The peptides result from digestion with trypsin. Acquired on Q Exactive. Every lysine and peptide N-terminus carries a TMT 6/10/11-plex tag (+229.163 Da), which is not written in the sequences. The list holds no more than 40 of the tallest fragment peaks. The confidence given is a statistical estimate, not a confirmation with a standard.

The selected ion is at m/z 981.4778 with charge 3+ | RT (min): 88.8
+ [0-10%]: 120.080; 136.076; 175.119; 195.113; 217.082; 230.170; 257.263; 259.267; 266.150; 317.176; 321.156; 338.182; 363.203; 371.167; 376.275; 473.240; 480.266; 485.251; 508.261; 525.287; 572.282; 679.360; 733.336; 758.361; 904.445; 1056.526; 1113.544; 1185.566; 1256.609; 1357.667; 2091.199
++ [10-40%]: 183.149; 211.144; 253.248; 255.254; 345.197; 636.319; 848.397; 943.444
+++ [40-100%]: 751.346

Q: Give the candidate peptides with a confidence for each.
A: {"DYQDPPPAPLFDTAELGQWSFYR": 0.99}

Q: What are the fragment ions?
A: 751.35 is b4+, 848.40 is b5+, 943.44 is y7+, 183.15 is PL-CO internal, 636.32 is b3+, 211.14 is PL internal, 345.20 is b1+, 473.24 is PLFD internal, 1056.53 is y8+, 120.08 is F immonium, 230.17 is cleaved tag, 1113.54 is b8+, 363.20 is PPPA internal, 175.12 is y1+, 758.36 is y5+, 508.26 is b2+, 572.28 is y4+, 266.15 is PPA internal, 733.34 is b4-H2O+, 321.16 is y2-NH3+, 1185.57 is y9+, 1256.61 is y10+, 338.18 is y2+, 136.08 is Y immonium, 195.11 is PP internal, 480.27 is a2+, 485.25 is y3+, 217.08 is DT internal

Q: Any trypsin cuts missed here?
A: None.

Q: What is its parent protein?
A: Aquaporin PIP2-1 (KIW84_031660, A0A9D4XTM5, Pisum sativum), residues 17 to 39.